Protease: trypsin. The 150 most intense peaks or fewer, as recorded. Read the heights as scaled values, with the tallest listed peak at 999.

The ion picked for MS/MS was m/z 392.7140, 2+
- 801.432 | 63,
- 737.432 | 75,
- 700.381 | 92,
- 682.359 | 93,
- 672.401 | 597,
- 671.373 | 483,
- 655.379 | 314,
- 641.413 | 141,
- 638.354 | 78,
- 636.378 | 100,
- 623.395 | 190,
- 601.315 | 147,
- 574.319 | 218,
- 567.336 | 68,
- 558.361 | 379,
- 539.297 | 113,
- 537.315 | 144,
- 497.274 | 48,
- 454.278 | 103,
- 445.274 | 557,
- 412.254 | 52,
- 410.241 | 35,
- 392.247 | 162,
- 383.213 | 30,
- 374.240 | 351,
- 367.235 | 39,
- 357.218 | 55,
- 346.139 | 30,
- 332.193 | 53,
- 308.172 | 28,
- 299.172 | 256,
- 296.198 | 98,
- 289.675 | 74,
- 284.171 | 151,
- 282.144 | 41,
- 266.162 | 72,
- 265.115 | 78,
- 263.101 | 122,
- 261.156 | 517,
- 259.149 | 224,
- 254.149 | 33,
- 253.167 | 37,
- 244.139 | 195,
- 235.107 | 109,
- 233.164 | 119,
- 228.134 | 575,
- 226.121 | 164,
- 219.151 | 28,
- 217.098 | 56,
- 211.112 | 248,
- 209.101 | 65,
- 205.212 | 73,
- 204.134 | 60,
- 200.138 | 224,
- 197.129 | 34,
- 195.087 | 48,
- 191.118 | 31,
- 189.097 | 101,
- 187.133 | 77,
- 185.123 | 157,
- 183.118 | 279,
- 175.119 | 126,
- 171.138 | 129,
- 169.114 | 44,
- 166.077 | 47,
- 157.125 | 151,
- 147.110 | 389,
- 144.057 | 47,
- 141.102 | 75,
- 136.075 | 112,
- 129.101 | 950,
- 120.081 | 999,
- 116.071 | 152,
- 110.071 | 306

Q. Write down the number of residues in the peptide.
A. Its length is 7 residues.

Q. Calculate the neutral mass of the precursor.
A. Evaluating 2 × (m/z − 1.00728) gives 783.413 Da.

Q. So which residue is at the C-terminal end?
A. Residue: lysine (K).

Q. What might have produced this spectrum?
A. (pyro)-QVEALNK
Conf.: 0.99

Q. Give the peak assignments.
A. [(129.101, "y1-H2O+"), (147.110, "y1+"), (211.112, "b2+"), (261.156, "y2+"), (299.172, "ALN internal"), (357.218, "y3-NH3+"), (374.240, "y3+"), (445.274, "y4+"), (574.319, "y5+"), (655.379, "y6-H2O+")]

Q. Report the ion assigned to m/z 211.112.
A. What appears at m/z 211.112 is b2+, namely the first 2 residues (QV), charge 1+.

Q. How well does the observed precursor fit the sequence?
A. Calc. m/z 392.7136, error +1.0 ppm.